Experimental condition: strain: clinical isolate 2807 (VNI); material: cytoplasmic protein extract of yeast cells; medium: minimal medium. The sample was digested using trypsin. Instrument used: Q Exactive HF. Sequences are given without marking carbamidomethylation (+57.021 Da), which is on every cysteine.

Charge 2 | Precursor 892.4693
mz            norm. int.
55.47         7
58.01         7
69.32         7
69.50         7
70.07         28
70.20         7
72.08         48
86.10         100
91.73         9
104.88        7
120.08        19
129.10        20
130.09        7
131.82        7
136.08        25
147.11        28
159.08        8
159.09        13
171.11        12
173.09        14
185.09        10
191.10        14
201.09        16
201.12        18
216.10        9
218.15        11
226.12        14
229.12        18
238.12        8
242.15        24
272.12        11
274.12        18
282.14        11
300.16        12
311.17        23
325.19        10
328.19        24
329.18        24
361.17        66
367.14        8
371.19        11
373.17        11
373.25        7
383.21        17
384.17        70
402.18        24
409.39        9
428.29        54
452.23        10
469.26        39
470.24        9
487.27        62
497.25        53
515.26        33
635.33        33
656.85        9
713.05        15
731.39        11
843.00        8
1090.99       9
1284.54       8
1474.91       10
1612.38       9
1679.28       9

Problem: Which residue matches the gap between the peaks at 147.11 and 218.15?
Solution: That is a gap of 71.04, so it matches alanine (A) (residue mass 71.04).

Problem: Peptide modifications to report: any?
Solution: Modifications to report: none.

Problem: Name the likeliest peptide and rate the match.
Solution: AGISWPAQELTSDPIAK (prob. 0.99)

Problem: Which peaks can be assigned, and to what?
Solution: L/I immonium 86.10, y9 2+ 487.27, y4 428.29, b5-H2O 497.25, b5 515.26, y12 2+ 635.33, P immonium 70.07, y1 147.11, b4 329.18, b3 242.15, b4-H2O 311.17, y1-H2O 129.10, y2-NH3 201.12, int(SW) 274.12, W immonium 159.09, int(GI) 171.11, y2 218.15, int(QEL) 371.19, y7 731.39, y1-NH3 130.09